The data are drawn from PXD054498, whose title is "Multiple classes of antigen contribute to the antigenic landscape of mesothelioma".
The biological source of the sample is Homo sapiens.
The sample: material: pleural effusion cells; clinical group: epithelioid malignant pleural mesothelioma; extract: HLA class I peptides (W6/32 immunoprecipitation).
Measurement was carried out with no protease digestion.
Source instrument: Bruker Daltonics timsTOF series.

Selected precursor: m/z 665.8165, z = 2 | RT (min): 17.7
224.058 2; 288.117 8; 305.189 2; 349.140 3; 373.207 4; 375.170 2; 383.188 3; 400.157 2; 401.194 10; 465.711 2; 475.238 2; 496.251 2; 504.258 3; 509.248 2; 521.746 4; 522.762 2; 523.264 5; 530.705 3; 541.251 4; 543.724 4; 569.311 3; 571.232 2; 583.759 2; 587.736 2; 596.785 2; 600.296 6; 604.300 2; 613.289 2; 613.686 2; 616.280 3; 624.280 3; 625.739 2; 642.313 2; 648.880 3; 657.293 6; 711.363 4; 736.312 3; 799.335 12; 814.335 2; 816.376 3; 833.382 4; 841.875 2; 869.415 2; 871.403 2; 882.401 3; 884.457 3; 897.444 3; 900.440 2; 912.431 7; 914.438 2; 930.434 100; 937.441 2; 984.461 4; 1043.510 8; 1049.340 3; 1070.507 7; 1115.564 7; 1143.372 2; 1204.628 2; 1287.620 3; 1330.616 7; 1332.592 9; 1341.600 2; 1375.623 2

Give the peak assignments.
833.382 = y7 | 930.434 = y8 | 465.711 = y8^2+ | 1043.510 = y9 | 288.117 = b3 | 401.194 = b4 | 884.457 = b8 | 1070.507 = b10 | 600.296 = b11^2+ | 816.376 = y7-17 | 912.431 = y8-18 | 613.289 = y11-18^2+ | 383.188 = b4-18 | 373.207 = a4 | 657.293 = precursor-17^2+ | 1330.616 = precursor | 541.251 = int(PEKEG)

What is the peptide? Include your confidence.
SEALPEKEGEEL
Confidence in the match: 99%
Competing matches: none in contention

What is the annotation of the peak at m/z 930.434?
You are looking at y8 at m/z 930.434, which corresponds to the last 8 residues (PEKEGEEL), charge 1+.

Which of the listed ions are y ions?
y7, y8 and y9.

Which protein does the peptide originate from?
Caveolae-associated protein 1 (CAVIN1, Q6NZI2), residues 175 to 186.

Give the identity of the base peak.
m/z 930.434 is y8: the last 8 residues (PEKEGEEL), charge 1+.